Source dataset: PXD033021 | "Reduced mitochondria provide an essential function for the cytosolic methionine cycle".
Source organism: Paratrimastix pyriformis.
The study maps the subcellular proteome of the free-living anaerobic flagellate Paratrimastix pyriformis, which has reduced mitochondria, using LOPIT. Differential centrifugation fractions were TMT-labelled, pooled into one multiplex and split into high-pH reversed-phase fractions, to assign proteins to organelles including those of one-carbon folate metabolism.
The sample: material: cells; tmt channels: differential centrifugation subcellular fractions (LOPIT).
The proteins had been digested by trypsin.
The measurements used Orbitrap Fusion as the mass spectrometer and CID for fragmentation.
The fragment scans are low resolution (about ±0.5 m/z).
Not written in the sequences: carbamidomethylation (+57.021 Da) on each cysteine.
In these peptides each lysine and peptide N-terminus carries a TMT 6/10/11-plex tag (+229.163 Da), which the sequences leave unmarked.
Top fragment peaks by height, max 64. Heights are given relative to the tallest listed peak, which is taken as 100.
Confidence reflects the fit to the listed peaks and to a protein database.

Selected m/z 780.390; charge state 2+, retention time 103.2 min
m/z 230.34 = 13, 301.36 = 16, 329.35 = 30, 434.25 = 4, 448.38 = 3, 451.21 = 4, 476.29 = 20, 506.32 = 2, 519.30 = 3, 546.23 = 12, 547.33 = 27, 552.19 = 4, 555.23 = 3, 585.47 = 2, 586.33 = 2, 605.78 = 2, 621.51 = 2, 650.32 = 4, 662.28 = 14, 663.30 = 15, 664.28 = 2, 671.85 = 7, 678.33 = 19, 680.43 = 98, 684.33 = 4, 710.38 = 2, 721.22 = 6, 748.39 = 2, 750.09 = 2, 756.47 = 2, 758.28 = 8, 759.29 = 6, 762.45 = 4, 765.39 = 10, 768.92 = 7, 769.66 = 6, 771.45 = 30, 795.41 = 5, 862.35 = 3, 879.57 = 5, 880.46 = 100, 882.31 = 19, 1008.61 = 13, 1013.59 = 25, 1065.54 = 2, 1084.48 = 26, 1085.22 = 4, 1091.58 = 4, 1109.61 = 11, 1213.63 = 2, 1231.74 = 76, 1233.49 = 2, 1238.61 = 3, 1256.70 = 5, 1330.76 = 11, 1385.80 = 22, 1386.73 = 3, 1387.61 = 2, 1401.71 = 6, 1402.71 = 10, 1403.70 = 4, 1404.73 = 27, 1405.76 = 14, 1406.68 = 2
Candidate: VFAMSDQTFER - 0.99
Elemental formula: C66[13C]4H107N16[15N]O21S | Calculated monoisotopic mass: 1558.7653 Da | Intensity explained: 77% | Protein match: Glutamine synthetase (PAPYR_6825, A0ABQ8UJ02) | Taxon: Paratrimastix pyriformis | Specificity: one end was not made by the enzyme | Residues whose order the peaks leave open: none
Ion assignments:
mz,ion
451.21,y3 +FER
552.19,y4 +T
680.43,y5 +Q
795.41,y6 +D
882.31,y7 +S
1013.59,y8 +M
1084.48,y9 +A
1231.74,y10 +F
329.35,b1 +V
476.29,b2 +F
547.33,b3 +A
678.33,b4 +M
765.39,b5 +S
880.46,b6 +D
1008.61,b7 +Q
1109.61,b8 +T
1256.70,b9 +F
1385.80,b10 +E
434.25,y3-NH3
662.28,y5-H2O
663.30,y5-NH3
1213.63,y10-H2O
862.35,b6-H2O
1091.58,b8-H2O
1238.61,b9-H2O
301.36,a1
448.38,a2
519.30,a3
650.32,a4
771.45,precursor-H2O++
664.28,y5-NH3 isotope
1386.73,b10 isotope